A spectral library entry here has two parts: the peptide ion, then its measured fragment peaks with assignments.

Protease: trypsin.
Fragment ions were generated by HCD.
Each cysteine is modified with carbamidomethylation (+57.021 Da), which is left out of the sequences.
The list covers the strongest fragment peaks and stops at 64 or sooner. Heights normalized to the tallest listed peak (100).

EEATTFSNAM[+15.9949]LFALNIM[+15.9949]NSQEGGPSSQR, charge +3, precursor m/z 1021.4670
120.081 | 24 [imm. F]
175.119 | 22 [y1]
180.102 | 5
185.092 | 7 [int PS]
200.140 | 8 [int LN-CO]
228.134 | 13 [int LN]
231.098 | 11 [a2]
238.119 | 6
241.082 | 14 [b2-H2O]
259.092 | 17 [b2]
261.127 | 8 [int M[+15.9949]L]
262.086 | 8 [int M[+15.9949]N]
284.124 | 7
299.171 | 9 [int ALN]
303.177 | 19 [y2]
312.118 | 11 [b3-H2O]
330.129 | 11 [b3]
367.162 | 5
375.170 | 8 [int NIM[+15.9949]]
390.209 | 29 [y3]
395.157 | 11
413.167 | 16 [b4-H2O]
420.155 | 7 [int SNAM[+15.9949]]
431.178 | 6 [b4]
478.194 | 23
496.204 | 24
514.215 | 11 [b5-H2O]
515.227 | 6
533.237 | 7
549.726 | 5
574.295 | 51 [y5]
631.315 | 32 [y6]
643.273 | 12
661.282 | 8 [b6-H2O]
680.305 | 11
688.338 | 100 [y7]
751.348 | 6
799.372 | 9 [y8-H2O]
800.364 | 6
817.380 | 63 [y8]
928.415 | 11 [y9-NH3]
933.396 | 14 [b9-H2O]
934.387 | 7 [b9-NH3]
945.438 | 38 [y9]
951.404 | 9 [b9]
1032.470 | 40 [y10]
1080.428 | 6 [b10-H2O]
1098.440 | 10 [b10]
1128.499 | 6 [y11-H2O]
1129.485 | 12 [y11-NH3]
1146.514 | 54 [y11]
1194.511 | 7
1211.528 | 12 [b11]
1212.525 | 12 [b11 M+1]
1229.550 | 38 [y12-CH4SO]
1275.542 | 5 [y12-H2O]
1276.522 | 10 [y12-NH3]
1293.549 | 45 [y12]
1342.634 | 12 [y13-CH4SO]
1406.634 | 12 [y13]
1456.681 | 15 [y14-CH4SO]
1520.675 | 17 [y14]
1633.766 | 6 [y15]
1704.815 | 6
Chance of being right: 99%

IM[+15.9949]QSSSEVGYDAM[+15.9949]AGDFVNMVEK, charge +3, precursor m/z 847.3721
120.081 | 6 [imm. F]
129.103 | 9 [y1-H2O]
130.086 | 5 [y1-NH3]
136.076 | 39 [imm. Y]
138.055 | 9
147.113 | 8 [y1]
175.119 | 4
180.102 | 26
186.087 | 12
191.085 | 5 [int AM[+15.9949]-CO]
193.097 | 15 [int GY-CO]
199.071 | 4
219.080 | 13 [int AM[+15.9949]]
221.092 | 11 [int GY]
258.145 | 12 [y2-H2O]
261.127 | 14 [b2]
268.129 | 4
276.101 | 13 [int M[+15.9949]Q]
276.155 | 14 [y2]
279.098 | 9 [int YD]
285.156 | 35
296.197 | 6
334.107 | 8 [int DAM[+15.9949]]
336.119 | 21 [int GYD]
345.159 | 8 [int VNM]
363.132 | 5 [int M[+15.9949]QS]
368.193 | 14
375.224 | 14 [y3]
389.184 | 10 [b3]
390.210 | 9
391.127 | 6 [int M[+15.9949]AGD]
398.239 | 5
435.186 | 8 [int VGYD]
467.261 | 13
468.211 | 6
476.217 | 8 [b4]
481.276 | 15
505.237 | 22
506.266 | 12 [y4]
580.345 | 5
603.281 | 5 [y5-NH3]
620.261 | 5
620.309 | 27 [y5]
719.376 | 15 [y6]
761.314 | 7 [b7-H2O]
762.308 | 5
767.329 | 5
779.321 | 15 [b7]
860.376 | 5 [b8-H2O]
866.444 | 20 [y7]
878.393 | 10 [b8]
917.399 | 5 [b9-H2O]
935.415 | 10 [b9]
981.474 | 9 [y8]
1038.492 | 46 [y9]
1080.473 | 4 [b10-H2O]
1097.507 | 10
1098.485 | 100 [b10]
1109.528 | 38 [y10]
1192.566 | 6 [y11-CH4SO]
1197.552 | 9
1256.559 | 12 [y11]
1298.602 | 24
1411.682 | 17
Chance of being right: 99%